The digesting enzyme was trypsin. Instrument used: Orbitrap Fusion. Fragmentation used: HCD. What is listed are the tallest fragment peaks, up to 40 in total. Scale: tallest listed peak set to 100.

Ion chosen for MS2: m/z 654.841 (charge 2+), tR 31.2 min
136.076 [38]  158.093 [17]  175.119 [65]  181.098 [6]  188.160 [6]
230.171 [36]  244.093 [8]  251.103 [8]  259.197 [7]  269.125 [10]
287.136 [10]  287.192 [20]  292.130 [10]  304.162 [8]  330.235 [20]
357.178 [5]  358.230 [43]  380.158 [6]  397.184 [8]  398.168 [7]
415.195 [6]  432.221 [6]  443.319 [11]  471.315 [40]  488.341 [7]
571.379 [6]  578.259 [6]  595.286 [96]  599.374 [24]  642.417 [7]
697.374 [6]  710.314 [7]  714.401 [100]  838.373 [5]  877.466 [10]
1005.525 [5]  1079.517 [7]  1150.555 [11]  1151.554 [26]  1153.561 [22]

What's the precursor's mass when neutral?
By the relation M = (m/z − 1.00728) × 2, M is 1307.667 Da.

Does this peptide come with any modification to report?
Yes, the peptide has a TMT 6/10/11-plex tag on the N-terminus.

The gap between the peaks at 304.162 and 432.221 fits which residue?
Taking the difference yields 128.059, in agreement with glutamine (Q), residue mass 128.059.

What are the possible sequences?
[TMT6plex]-GALQDYQER (0.99)

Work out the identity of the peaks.
y1 175.119
y2 304.162
y3 432.221
y4 595.286
y5 710.314
y6 838.373
b1 287.192
b2 358.230
b3 471.315
b4 599.374
b5 714.401
b6 877.466
b7 1005.525
y1-NH3 158.093
y2-NH3 287.136
y3-NH3 415.195
y4-NH3 578.259
b5-NH3 697.374
a1 259.197
a2 330.235
a3 443.319
a4 571.379
int QD 244.093
int YQ 292.130
int LQD 357.178
imm. Y 136.076
whole tag 230.171

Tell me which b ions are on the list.
b1, b2, b3, b4, b5, b6 and b7.

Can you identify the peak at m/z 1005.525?
The signal at m/z 1005.525 is annotated b7: the first 7 residues (GALQDYQ), charge 1+.

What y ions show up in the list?
y1, y2, y3, y4, y5 and y6.